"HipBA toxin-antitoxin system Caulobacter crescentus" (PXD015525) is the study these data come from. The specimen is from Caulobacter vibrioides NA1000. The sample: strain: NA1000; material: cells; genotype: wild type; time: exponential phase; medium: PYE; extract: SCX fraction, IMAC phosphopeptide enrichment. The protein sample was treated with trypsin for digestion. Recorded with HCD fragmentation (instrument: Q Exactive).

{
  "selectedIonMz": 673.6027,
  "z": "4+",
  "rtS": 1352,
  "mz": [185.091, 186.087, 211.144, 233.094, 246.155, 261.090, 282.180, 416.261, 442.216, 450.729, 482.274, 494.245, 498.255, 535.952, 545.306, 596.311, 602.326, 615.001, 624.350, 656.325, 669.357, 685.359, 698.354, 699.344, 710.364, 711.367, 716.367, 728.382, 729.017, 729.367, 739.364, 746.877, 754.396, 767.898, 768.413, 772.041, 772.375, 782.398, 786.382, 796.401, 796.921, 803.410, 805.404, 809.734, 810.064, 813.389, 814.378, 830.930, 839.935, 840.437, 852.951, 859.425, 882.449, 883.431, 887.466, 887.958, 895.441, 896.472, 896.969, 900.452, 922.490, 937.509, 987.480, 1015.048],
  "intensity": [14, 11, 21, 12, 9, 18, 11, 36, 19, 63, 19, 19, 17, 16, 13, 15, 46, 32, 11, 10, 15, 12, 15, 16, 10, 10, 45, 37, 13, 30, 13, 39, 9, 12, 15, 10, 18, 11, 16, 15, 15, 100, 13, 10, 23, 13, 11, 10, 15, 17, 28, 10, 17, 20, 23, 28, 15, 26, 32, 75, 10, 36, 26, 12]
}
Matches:
1) LPLASPLTHGREDFAVSPSNGEAVAR | highly likely, 90%
Elemental formula: C117H187N35O38
Calculated monoisotopic mass: 2690.3776 Da
Mass error: +1.5 ppm
Taxon: Caulobacter vibrioides
Neutral mass: 2690.382 Da
Residues the ladder does not order: L1-P2, L3-F14, A23-V24, A25-R26
Identified fragments:
internal SP	185.091
b2	211.144
y2	246.155
internal PLA	282.180
y4	416.261
y9-17^2	442.216
y9^2	450.729
y10^2	494.245
b15^3	535.952
y5	545.306
y6	602.326
b13-18^2	685.359
y7-18	698.354
y7-17	699.344
y7	716.367
b14^2	767.898
y8-17	786.382
y8	803.410
b16^2	852.951
y9-18	882.449
y9-17	883.431
b17-18^2	887.466
b17-17^2	887.958
b17^2	896.472
b17^2 isotope	896.969
y9	900.452
y10	987.480